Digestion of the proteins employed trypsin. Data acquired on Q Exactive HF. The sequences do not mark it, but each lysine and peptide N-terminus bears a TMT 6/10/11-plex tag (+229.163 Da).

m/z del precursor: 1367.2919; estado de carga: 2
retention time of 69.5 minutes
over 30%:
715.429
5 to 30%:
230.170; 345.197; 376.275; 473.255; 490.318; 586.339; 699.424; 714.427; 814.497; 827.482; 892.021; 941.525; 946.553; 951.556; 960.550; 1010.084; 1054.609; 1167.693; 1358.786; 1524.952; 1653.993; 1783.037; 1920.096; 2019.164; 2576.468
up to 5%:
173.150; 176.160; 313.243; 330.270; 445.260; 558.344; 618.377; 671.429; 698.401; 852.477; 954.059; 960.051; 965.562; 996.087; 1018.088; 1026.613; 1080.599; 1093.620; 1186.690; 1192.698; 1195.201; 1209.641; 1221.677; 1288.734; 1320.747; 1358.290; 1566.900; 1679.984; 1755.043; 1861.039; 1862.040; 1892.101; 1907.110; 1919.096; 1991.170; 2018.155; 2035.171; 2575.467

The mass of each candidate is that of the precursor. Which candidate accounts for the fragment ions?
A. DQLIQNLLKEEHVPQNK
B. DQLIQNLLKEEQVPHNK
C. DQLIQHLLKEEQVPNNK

A; DQLIQNLLKEEHVPQNK.

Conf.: 0.99
Matched peaks: 230.17 = tag ion, 345.20 = b1, 376.28 = y1, 445.26 = a2, 473.26 = b2, 490.32 = y2, 558.34 = a3, 586.34 = b3, 618.38 = y3, 671.43 = a4, 698.40 = y4-NH3, 699.42 = b4, 715.43 = y4, 814.50 = y5, 827.48 = b5, 892.02 = b11²⁺, 941.53 = b6, 951.56 = y6, 954.06 = y12²⁺, 960.55 = b12²⁺, 1010.08 = b13²⁺, 1018.09 = y13²⁺, 1026.61 = a7, 1054.61 = b7, 1080.60 = y7, 1167.69 = b8, 1186.69 = y16-NH3²⁺, 1195.20 = y16²⁺, 1209.64 = y8, 1358.29 = precursor-H2O²⁺, 1358.79 = precursor-NH3²⁺, 1524.95 = b9, 1566.90 = y9, 1653.99 = b10, 1679.98 = y10, 1755.04 = a11, 1783.04 = b11, 1892.10 = a12, 1907.11 = y12, 1920.10 = b12, 1991.17 = a13, 2018.16 = y13-NH3, 2019.16 = b13, 2035.17 = y13